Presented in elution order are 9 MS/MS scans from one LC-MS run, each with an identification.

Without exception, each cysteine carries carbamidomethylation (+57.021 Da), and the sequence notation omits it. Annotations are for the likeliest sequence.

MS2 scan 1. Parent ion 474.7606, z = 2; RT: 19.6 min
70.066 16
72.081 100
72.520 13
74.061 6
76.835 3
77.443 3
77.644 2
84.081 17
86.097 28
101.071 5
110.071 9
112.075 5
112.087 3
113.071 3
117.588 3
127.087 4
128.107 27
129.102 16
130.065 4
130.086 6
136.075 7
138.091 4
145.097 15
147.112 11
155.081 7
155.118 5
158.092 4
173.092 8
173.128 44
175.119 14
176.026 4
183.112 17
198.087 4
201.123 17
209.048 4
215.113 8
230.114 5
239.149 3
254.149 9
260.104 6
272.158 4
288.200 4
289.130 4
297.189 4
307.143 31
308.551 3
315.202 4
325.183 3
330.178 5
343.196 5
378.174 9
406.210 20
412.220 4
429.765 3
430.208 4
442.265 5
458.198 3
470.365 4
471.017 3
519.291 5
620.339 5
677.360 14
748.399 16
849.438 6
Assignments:
- 147.112: y1
- 307.143: y2
- 406.210: y3
- 519.291: y4
- 620.339: y5
- 677.360: y6
- 748.399: y7
- 849.438: y8
- 201.123: b2
- 272.158: b3
- 129.102: y1-H2O
- 130.086: y1-NH3
- 289.130: y2-H2O
- 330.178: y6-H2O++
- 183.112: b2-H2O
- 254.149: b3-H2O
- 412.220: b5-H2O
- 173.128: a2
- 145.097: internal TA-CO
- 155.081: internal TA-H2O
- 173.092: internal TA
- 230.114: internal TAG
- 260.104: internal VC
- 343.196: internal AGTI
- 72.081: V immonium
- 74.061: T immonium
- 84.081: K-NH3 immonium
- 86.097: L/I immonium
Best hit: VTAGTIVCK
Probability: 99%
Could also be: nothing close
PTMs: only the fixed ones | Molecular formula: C40H73N11O13S | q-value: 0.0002 | Measured neutral mass: 947.507 Da | Order taken from the database: none

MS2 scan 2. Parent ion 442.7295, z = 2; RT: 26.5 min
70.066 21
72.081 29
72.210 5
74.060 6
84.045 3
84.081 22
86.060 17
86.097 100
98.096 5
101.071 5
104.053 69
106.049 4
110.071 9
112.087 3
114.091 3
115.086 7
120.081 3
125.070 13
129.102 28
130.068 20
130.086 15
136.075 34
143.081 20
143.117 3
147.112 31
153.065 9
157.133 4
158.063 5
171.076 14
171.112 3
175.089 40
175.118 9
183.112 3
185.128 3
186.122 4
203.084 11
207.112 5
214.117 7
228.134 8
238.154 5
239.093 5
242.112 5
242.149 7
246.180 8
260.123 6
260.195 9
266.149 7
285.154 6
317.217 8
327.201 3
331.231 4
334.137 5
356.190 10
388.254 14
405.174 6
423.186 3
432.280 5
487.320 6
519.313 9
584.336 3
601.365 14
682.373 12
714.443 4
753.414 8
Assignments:
- 147.112: y1
- 260.195: y2
- 331.231: y3
- 432.280: y4
- 519.313: y5
- 682.373: y6
- 753.414: y7
- 203.084: b2
- 129.102: y1-H2O
- 130.086: y1-NH3
- 175.089: a2
- 157.133: internal AL-CO
- 185.128: internal AL
- 242.112: internal STA-H2O
- 260.123: internal STA
- 423.186: internal AYST
- 74.060: T immonium
- 84.081: K-NH3 immonium
- 86.097: L/I immonium
- 104.053: M immonium
- 136.075: Y immonium
Best hit: MAYSTALK
Probability: 99%
Could also be: nothing close
PTMs: none | Molecular formula: C39H65N9O12S | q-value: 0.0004 | Measured neutral mass: 883.444 Da | Order taken from the database: none

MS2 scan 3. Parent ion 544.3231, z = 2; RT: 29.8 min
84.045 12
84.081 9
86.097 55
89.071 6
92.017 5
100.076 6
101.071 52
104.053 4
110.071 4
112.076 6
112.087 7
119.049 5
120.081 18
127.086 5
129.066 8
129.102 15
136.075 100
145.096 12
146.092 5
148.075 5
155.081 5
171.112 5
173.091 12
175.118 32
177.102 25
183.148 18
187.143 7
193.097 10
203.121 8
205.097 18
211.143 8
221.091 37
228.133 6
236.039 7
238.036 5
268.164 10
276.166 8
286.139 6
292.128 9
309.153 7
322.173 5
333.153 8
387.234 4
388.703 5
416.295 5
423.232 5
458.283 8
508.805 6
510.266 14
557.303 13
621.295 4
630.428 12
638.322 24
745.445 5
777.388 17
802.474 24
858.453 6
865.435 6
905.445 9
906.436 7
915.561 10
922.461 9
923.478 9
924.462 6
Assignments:
- 175.118: y1
- 416.295: y3
- 630.428: y5
- 745.445: y6
- 802.474: y7
- 915.561: y8
- 458.283: y8++
- 508.805: y9++
- 173.091: b2
- 155.081: b2-H2O
- 268.164: b3-H2O
- 145.096: a2
- 286.139: internal LGD
- 84.081: K-NH3 immonium
- 86.097: L/I immonium
- 112.087: R-NH3 immonium
Best hit: ATLGDTIIKR
Probability: 99%
Could also be: nothing close
PTMs: none | Molecular formula: C47H86N14O15 | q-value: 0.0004 | Measured neutral mass: 1086.632 Da | Order taken from the database: T6-I7, I8-K9

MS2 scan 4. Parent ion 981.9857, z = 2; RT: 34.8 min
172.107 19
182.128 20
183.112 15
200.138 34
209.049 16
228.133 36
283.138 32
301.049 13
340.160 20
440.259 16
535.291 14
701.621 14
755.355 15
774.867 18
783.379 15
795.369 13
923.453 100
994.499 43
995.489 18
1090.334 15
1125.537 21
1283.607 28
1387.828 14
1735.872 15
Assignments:
- 440.259: y4
- 755.355: y7
- 923.453: y9
- 994.499: y10
- 1125.537: y11
- 1283.607: y13
- 783.379: y16++
- 1735.872: y18
- 228.133: b2
- 774.867: y16-NH3++
- 535.291: b6-NH3
- 200.138: a2
- 283.138: internal PGQ
- 340.160: internal GPGQ
Best hit: QVLGPGQGTMAPAGEEHGVK
Probability: 90%
Could also be: nothing close
PTMs: none | Molecular formula: C83H135N25O28S | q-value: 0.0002 | Measured neutral mass: 1961.957 Da | Order taken from the database: Q1-V2, L3-G4, P5-Q7, G8-T9, P12-A13, G14-E16, H17-K20

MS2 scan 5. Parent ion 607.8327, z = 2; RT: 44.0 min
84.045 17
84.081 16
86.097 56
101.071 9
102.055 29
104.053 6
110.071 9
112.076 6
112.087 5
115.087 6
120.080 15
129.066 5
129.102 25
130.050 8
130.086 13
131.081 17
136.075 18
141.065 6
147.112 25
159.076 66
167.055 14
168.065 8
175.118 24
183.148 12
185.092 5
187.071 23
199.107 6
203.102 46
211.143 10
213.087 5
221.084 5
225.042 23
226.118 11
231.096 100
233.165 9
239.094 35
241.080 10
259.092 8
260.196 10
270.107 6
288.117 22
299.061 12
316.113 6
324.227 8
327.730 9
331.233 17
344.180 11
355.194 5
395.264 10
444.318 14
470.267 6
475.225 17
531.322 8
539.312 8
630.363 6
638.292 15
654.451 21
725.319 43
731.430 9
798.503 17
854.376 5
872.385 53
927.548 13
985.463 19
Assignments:
- 147.112: y1
- 260.196: y2
- 331.233: y3
- 444.318: y4
- 654.451: y6
- 327.730: y6++
- 798.503: y8
- 927.548: y9
- 159.076: b2
- 288.117: b3
- 129.102: y1-H2O
- 130.086: y1-NH3
- 141.065: b2-H2O
- 270.107: b3-H2O
- 131.081: a2
- 316.113: internal GEE
- 324.227: internal PII
- 355.194: internal GSPI
- 395.264: internal PIIA
- 84.045: E-H2O immonium
- 84.081: K-NH3 immonium
- 86.097: L/I immonium
- 102.055: E immonium
Best hit: TGEEGSPIIALK
Probability: 99%
Could also be: nothing close
PTMs: none | Molecular formula: C53H91N13O19 | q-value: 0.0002 | Measured neutral mass: 1213.651 Da | Order taken from the database: T1-G2, G5-S6, P7-I8
Probable second peptide in the scan: TEIFSYGGGER/2 at m/z 608.28, with y1 175.118, b2 231.096, b3 344.180, y5 475.225, y7 725.319, y8 872.385

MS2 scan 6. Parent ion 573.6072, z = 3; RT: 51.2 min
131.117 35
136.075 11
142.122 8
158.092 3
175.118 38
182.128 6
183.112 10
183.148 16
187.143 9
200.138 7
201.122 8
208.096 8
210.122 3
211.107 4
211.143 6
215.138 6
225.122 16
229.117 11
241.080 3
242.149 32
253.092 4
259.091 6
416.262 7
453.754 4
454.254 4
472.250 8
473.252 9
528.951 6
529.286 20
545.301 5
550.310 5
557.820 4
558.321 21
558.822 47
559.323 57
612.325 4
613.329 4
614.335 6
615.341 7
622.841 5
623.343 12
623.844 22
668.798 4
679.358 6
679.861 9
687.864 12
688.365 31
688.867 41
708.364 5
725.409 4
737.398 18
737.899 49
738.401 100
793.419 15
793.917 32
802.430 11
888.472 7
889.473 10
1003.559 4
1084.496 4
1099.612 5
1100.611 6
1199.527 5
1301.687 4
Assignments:
- 175.118: y1
- 416.262: y4
- 545.301: y5
- 708.364: y6
- 1084.496: y9
- 1199.527: y10
- 668.798: y11++
- 215.138: b2
- 158.092: y1-NH3
- 187.143: a2
- 136.075: Y immonium
Best hit: ITPAHDFNDYEAGLR
Probability: 90%
Could also be: nothing close
PTMs: none | Molecular formula: C76H111N21O25 | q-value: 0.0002 | Measured neutral mass: 1717.800 Da | Order taken from the database: I1-T2, P3-A4, F7-D9, A12-L14

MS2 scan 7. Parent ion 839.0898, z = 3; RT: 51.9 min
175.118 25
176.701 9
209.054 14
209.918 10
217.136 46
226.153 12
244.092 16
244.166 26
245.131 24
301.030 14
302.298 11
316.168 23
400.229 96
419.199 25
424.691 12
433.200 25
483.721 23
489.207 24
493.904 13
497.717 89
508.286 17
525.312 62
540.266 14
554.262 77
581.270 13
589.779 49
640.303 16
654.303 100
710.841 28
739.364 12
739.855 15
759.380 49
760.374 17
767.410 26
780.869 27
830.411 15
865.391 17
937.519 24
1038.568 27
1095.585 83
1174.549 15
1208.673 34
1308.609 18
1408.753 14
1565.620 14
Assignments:
- 175.118: y1
- 525.312: y5
- 767.410: y7
- 937.519: y9
- 1038.568: y10
- 1095.585: y11
- 1208.673: y12
- 1408.753: y14
- 244.092: b2
- 865.391: b7
- 433.200: b7++
- 497.717: b8++
- 554.262: b9++
- 589.779: b10++
- 654.303: b11++
- 710.841: b12++
- 739.364: b13++
- 508.286: y5-NH3
- 424.691: b7-NH3++
- 489.207: b8-NH3++
- 581.270: b10-NH3++
- 780.869: b14-H2O++
- 830.411: b15-H2O++
Best hit: NEAERQHELAELGTVANQPGPVR
Probability: 99%
Could also be: nothing close
PTMs: none | Molecular formula: C105H171N35O37 | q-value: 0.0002 | Measured neutral mass: 2514.248 Da | Order taken from the database: N1-E2, A3-H7, V15-A16, N17-Q18, P19-V22

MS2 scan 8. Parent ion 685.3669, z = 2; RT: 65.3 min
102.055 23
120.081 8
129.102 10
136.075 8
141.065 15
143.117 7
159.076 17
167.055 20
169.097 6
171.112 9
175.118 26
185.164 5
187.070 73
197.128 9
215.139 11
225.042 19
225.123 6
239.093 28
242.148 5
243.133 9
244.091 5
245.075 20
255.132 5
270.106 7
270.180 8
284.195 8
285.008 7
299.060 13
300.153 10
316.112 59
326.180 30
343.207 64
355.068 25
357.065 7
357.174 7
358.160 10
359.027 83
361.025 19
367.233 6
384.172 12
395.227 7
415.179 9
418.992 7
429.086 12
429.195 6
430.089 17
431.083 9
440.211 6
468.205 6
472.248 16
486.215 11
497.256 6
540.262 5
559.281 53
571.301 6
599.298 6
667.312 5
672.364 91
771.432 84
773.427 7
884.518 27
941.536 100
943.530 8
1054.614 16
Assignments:
- 175.118: y1
- 343.207: y3
- 472.248: y4
- 559.281: y5
- 672.364: y6
- 771.432: y7
- 884.518: y8
- 941.536: y9
- 1054.614: y10
- 187.070: b2
- 316.112: b3
- 429.195: b4
- 486.215: b5
- 599.298: b6
- 326.180: y3-NH3
- 468.205: b5-H2O
- 159.076: a2
- 571.301: a6
- 143.117: internal LG-CO
- 169.097: internal PA
- 171.112: internal LG
- 215.139: internal EL-CO
- 225.123: internal EL-H2O
- 243.133: internal EL
- 245.075: internal DE
- 270.180: internal GLV
- 284.195: internal LGL
- 300.153: internal ELG
- 358.160: internal DEL
- 415.179: internal DELG
- 102.055: E immonium
Best hit: ADELGLVLSEPAR
Probability: 99%
Could also be: nothing close
PTMs: none | Molecular formula: C59H100N16O21 | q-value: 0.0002 | Measured neutral mass: 1368.719 Da | Order taken from the database: A1-D2, P11-A12

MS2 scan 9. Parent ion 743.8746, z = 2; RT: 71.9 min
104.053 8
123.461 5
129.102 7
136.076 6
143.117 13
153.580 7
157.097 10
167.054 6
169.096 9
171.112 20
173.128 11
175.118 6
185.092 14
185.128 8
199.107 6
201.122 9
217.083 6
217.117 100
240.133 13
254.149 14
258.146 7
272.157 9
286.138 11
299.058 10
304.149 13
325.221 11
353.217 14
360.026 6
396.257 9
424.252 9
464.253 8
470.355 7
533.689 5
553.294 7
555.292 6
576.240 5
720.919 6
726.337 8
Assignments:
- 217.117: y2
- 304.149: y3
- 171.112: b2
- 272.157: b3
- 199.107: y2-H2O
- 286.138: y3-H2O
- 254.149: b3-H2O
- 353.217: b4-H2O
- 143.117: a2
- 157.097: internal SP-CO
- 169.096: internal PA
- 173.128: internal VT-CO
- 185.092: internal SP
- 185.128: internal AL
- 201.122: internal VT
- 217.083: internal ES
- 240.133: internal PAA
- 555.292: internal PAALAM
- 104.053: M immonium
Best hit: AVTVEPAALAMESPT
Probability: 90%
Could also be: nothing close
PTMs: none | Molecular formula: C64H107N15O23S | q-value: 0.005 | Measured neutral mass: 1485.735 Da | Order taken from the database: A1-V2, V4-E12, P14-T15

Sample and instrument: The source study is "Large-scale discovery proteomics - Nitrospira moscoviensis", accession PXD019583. Biological source: Nitrospira moscoviensis. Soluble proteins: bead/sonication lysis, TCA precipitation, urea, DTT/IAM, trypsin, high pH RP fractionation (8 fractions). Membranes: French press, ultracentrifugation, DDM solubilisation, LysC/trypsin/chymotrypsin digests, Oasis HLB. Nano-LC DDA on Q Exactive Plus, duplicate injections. The sample: run type: fraction series; strain: M-1; genome: NZ_CP011801.1; material: cells; medium: NOB mineral salts medium with nitrite; setting: membrane bioreactor, steady state; extract: soluble protein fraction, high pH reversed-phase fractionated; fraction: high pH fraction 3. The digesting enzyme was trypsin.